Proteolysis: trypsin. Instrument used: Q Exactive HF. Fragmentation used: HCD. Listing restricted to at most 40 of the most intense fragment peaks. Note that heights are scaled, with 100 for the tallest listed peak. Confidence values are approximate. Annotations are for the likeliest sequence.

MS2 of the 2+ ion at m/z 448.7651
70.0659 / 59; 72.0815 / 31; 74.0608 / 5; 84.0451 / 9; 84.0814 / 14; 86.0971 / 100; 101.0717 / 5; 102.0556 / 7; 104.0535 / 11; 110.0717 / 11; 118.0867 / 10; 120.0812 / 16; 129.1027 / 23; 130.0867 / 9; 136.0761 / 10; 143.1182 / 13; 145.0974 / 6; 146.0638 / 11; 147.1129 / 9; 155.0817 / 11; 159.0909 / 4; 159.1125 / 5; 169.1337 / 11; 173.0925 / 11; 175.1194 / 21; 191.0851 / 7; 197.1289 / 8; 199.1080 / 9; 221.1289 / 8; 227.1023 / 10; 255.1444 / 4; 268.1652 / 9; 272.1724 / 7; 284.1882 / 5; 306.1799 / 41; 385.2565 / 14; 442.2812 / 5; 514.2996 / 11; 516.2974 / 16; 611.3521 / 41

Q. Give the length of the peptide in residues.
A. It contains 8 residues.

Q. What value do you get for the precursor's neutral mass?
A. 895.516 Da = 2 × (m/z − 1.00728).

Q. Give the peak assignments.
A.
70.07	Imm-P
74.06	Imm-T
84.05	Imm-E-H2O
86.10	Imm-L/I
102.06	Imm-E
145.10	a2
155.08	b2-H2O
173.09	b2
175.12	y1
199.11	internal PE-CO
227.10	internal PE
255.14	y2-NH3
268.17	b3-H2O
272.17	y2
306.18	y5++
385.26	y3
514.30	y4
611.35	y5

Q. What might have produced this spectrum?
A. ATLPELPR - 0.99

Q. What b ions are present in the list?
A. b2.